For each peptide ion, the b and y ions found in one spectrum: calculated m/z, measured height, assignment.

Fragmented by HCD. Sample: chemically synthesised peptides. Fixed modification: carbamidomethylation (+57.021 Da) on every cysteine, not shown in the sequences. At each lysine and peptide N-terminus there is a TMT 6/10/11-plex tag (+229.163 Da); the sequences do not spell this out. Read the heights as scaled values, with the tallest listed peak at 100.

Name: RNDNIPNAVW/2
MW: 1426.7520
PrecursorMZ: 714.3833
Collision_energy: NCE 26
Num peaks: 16
205.097 8 y1
304.166 5 y2
421.738 4 b5(2+)
470.264 4 b6(2+)
527.286 21 b7(2+)
562.804 72 b8(2+)
586.298 14 y5
612.338 100 b9(2+)
615.341 15 b3
699.382 2 y6
729.384 6 b4
813.425 2 y7
842.468 22 b5
1053.564 5 b7
1124.601 14 b8
1223.669 10 b9

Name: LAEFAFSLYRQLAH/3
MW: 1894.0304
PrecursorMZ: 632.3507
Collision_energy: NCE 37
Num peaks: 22
156.077 100 y1
227.114 14 y2
340.198 2 y3
343.254 9 b1
414.291 7 b2
450.756 2 y7(2+)
494.272 4 y8(2+)
543.334 26 b3
624.358 4 y5
690.402 29 b4
714.398 10 b10(2+)
761.440 34 b5
778.427 26 b11(2+)
787.421 15 y6
834.969 34 b12(2+)
870.488 42 b13(2+)
900.505 7 y7
908.508 6 b6
987.537 12 y8
995.540 4 b7
1108.624 3 b8
1134.605 4 y9

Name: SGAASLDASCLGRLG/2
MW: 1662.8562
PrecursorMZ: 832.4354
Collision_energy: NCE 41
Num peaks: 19
189.123 9 y2
317.202 21 b1
374.224 23 b2
402.246 8 y4
445.261 45 b3
515.330 12 y5
516.298 33 b4
603.330 45 b5
716.414 12 b6
762.393 10 y7
831.441 63 b7
833.430 100 y8
902.478 16 b8
948.457 8 y9
989.510 14 b9
1148.573 10 y11
1149.541 8 b10
1219.610 11 y12
1347.669 6 y14

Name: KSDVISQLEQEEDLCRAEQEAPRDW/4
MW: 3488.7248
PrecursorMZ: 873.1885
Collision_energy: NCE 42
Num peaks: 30
294.218 2 b1(2+)
320.124 2 y2
337.734 1 b2(2+)
395.247 100 b3(2+)
444.781 18 b4(2+)
501.323 13 b5(2+)
544.839 9 b6(2+)
573.278 7 y4
587.428 3 b1
608.869 14 b7(2+)
629.302 1 y10(2+)
644.315 9 y5
665.411 4 b8(2+)
729.932 3 b9(2+)
765.860 9 y12(2+)
773.358 2 y6
789.487 14 b3
823.373 2 y13(2+)
887.894 2 y14(2+)
888.555 5 b4
901.416 3 y7
952.416 1 y15(2+)
1001.640 2 b5
1016.445 1 y16(2+)
1030.459 2 y8
1088.672 2 b6
1101.496 4 y9
1137.508 1 y18(2+)
1216.730 1 b7
1245.053 1 y20(2+)

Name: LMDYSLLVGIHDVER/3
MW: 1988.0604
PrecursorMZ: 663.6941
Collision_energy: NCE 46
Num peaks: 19
175.119 33 y1
304.162 5 y2
328.162 14 y5(2+)
343.254 24 b1
403.230 31 y3
413.214 2 y7(2+)
474.295 15 b2
518.257 20 y4
589.322 100 b3
655.316 14 y5
752.385 33 b4
768.400 3 y6
825.421 21 y7
839.417 56 b5
924.490 22 y8
952.501 15 b6
1037.574 6 y9
1065.585 3 b7
1150.658 1 y10

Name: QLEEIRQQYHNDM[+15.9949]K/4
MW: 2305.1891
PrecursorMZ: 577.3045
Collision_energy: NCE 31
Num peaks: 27
319.673 5 y3(2+)
358.229 12 b1
376.276 40 y1
376.694 7 y4(2+)
445.224 7 y5(2+)
471.313 10 b2
499.795 10 b6(2+)
518.946 24 b10(3+)
523.311 21 y2
526.607 40 y10(3+)
526.755 2 y6(2+)
556.960 45 b11(3+)
563.825 10 b7(2+)
569.621 5 y11(3+)
595.302 67 b12(3+)
600.355 24 b3
627.854 60 b8(2+)
638.338 26 y3
644.314 7 b13(3+)
709.385 100 b9(2+)
729.398 60 b4
752.381 21 y4
777.915 48 b10(2+)
834.936 5 b11(2+)
842.482 5 b5
892.450 7 b12(2+)
974.991 2 y13(2+)

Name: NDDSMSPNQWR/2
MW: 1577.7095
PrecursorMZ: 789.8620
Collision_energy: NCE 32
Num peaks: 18
175.119 41 y1
344.213 17 b1
361.198 11 y2
459.240 47 b2
489.257 4 y3
574.267 88 b3
661.299 20 b4
700.353 25 y5
787.385 19 y6
792.340 33 b5
879.372 68 b6
918.425 11 y7
976.424 2 b7
1005.457 100 y8
1090.467 19 b8
1120.484 46 y9
1218.526 24 b9
1235.511 16 y10

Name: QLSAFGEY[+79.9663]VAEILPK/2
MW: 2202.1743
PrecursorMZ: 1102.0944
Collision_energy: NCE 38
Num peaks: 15
358.229 28 b1
376.276 33 y1
471.313 18 b2
473.328 100 y2
558.345 16 b3
586.413 19 y3
629.382 20 b4
699.497 4 y4
776.450 15 b5
833.472 4 b6
899.576 4 y6
962.514 14 b7
1205.544 4 b8
1304.613 4 b9
1504.692 6 b11

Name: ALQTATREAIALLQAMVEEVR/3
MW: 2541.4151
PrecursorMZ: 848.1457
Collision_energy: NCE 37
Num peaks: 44
175.119 94 y1
274.187 88 y2
301.207 38 b1
403.230 27 y3
414.291 23 b2
486.295 19 b7(2+)
532.273 12 y4
542.350 16 b3
550.817 11 b8(2+)
586.335 19 b9(2+)
631.341 14 y5
642.877 28 b10(2+)
643.398 33 b4
678.396 77 b11(2+)
714.435 28 b5
734.938 100 b12(2+)
762.381 20 y6
791.480 50 b13(2+)
815.482 16 b6
833.419 37 y7
855.509 60 b14(2+)
864.477 13 y15(2+)
891.028 57 b15(2+)
915.001 7 y16(2+)
950.520 5 y17(2+)
956.548 28 b16(2+)
961.477 39 y8
1001.044 7 y18(2+)
1006.082 6 b17(2+)
1065.073 7 y19(2+)
1070.604 7 b18(2+)
1074.561 42 y9
1100.626 6 b8
1121.615 17 y20(2+)
1135.125 9 b19(2+)
1184.659 12 b20(2+)
1187.645 28 y10
1258.682 40 y11
1284.747 8 b10
1355.784 7 b11
1371.766 13 y12
1442.804 15 y13
1468.869 6 b12
1571.846 18 y14

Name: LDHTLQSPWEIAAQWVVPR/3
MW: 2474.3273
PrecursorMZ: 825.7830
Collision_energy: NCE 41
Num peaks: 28
175.119 35 y1
272.172 45 y2
298.174 40 b3(2+)
343.254 26 b1
348.698 52 b4(2+)
371.240 22 y3
405.240 12 b5(2+)
458.281 100 b2
469.269 19 b6(2+)
470.309 15 y4
512.785 16 b7(2+)
561.311 7 b8(2+)
595.340 56 b3
654.351 5 b9(2+)
656.388 20 y5
696.388 45 b4
718.872 17 b10(2+)
784.446 14 y6
809.472 38 b5
855.484 39 y7
926.521 55 y8
937.530 31 b6
1024.562 20 b7
1039.605 33 y9
1168.647 29 y10
1354.727 14 y11
1451.779 12 y12
1538.811 4 y13

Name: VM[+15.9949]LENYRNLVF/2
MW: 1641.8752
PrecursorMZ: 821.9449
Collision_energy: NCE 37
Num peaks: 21
166.086 10 y1
265.155 13 y2
329.239 100 b1
476.274 17 b2
576.308 17 b7(2+)
584.311 5 y9(2+)
589.358 14 b3
633.329 22 b8(2+)
648.383 16 y5
689.871 16 b9(2+)
718.401 27 b4
739.405 16 b10(2+)
811.446 19 y6
832.444 35 b5
925.489 52 y7
995.507 11 b6
1054.532 29 y8
1151.608 3 b7
1167.616 48 y9
1314.651 8 y10
1378.735 3 b9

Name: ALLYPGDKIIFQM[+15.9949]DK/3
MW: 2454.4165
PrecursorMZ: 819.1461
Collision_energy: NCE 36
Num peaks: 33
301.207 54 b1
376.276 81 y1
414.291 71 b2
491.303 15 y2
527.375 100 b3
638.338 6 y3
658.903 37 b8(2+)
690.439 86 b4
715.445 45 b9(2+)
748.949 19 y8(2+)
766.397 5 y4
771.987 41 b10(2+)
787.492 2 b5
834.973 1 y10(2+)
844.513 3 b6
845.521 22 b11(2+)
883.500 20 y11(2+)
909.550 15 b12(2+)
913.465 11 y5
959.540 42 b7
965.031 6 y12(2+)
983.068 1 b13(2+)
1021.573 3 y13(2+)
1026.549 7 y6
1040.581 7 b14(2+)
1078.115 4 y14(2+)
1139.633 2 y7
1316.798 2 b8
1429.882 3 b9
1542.966 2 b10
1611.918 2 y9
1690.034 1 b11
1765.992 2 y11